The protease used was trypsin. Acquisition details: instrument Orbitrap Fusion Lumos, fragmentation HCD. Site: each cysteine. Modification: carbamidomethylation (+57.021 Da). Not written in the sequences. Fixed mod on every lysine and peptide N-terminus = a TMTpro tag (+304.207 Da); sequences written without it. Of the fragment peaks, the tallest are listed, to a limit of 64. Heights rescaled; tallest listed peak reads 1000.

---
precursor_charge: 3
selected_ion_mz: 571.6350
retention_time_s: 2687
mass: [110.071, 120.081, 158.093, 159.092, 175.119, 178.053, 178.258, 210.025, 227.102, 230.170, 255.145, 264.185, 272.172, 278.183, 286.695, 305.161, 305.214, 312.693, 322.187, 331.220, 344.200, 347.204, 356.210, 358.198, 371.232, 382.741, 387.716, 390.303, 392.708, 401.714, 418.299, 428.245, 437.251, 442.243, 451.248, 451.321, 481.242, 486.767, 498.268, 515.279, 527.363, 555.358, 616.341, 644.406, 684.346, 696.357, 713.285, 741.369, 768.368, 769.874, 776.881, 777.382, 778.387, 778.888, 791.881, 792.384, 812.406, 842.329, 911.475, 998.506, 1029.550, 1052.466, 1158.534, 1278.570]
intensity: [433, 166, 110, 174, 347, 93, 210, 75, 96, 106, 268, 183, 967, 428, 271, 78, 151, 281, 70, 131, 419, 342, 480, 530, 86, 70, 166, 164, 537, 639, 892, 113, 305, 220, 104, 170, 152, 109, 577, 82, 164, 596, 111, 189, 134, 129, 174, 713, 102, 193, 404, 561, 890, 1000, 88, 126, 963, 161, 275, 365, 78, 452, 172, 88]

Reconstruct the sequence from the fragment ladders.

The precursor at m/z 571.6350 with charge 3+ has a neutral mass of 1711.883 Da.

Series: y; read from: C-terminus; start: water plus a proton (19.018):
y1 175.119: +156.101 = R
y2 272.172: +97.053 = P
y4 498.268: +226.096 = a gap (could be E + P, in either order)
y5 684.346: +186.078 = W
y6 741.369: +57.023 = G
y7 812.406: +71.037 = A
y8 911.475: +99.069 = V
y9 998.506: +87.031 = S
y10 1158.534: +160.028 = C(+57.02)
From the last y ion to the intact peptide (MH+): 554.36 = a gap (could be H + L/I, after taking off the terminal +304.21, in either order)

b series read N-terminus first; origin at a proton (1.007):
b1 418.299: +417.292 = L/I with the terminal +304.21
b2 555.358: +137.059 = H
b(n) 1029.550: +474.192 = a gap of unknown composition

Together the steps give LHCSVAGW[226.096 Da]PR, with each open stretch written as its mass. L is written for L/I.

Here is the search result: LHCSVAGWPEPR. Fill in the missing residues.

226.096: PE, 226.095 by calculation
Total: 1711.879 Da calculated, 1711.883 Da from the precursor.

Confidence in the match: very strong
Explained peaks:
m/z 175.119: y(1)+
m/z 272.172: y(2)+
m/z 498.268: y(4)+
m/z 684.346: y(5)+
m/z 741.369: y(6)+
m/z 812.406: y(7)+
m/z 911.475: y(8)+
m/z 998.506: y(9)+
m/z 1158.534: y(10)+
m/z 418.299: b(1)+
m/z 555.358: b(2)+
m/z 278.183: b(2)++
m/z 358.198: b(3)++
m/z 401.714: b(4)++
m/z 451.248: b(5)++
m/z 486.767: b(6)++
m/z 1029.550: b(7)+
m/z 515.279: b(7)++
m/z 158.093: y(1)-NH3+
m/z 255.145: y(2)-NH3+
m/z 481.242: y(4)-NH3+
m/z 1278.570: y(11)-NH3+
m/z 392.708: b(4)-H2O++
m/z 442.243: b(5)-H2O++
m/z 390.303: a(1)+
m/z 527.363: a(2)+
m/z 227.102: internal-PE
m/z 110.071: immonium H
m/z 159.092: immonium W
m/z 305.214: cleaved tag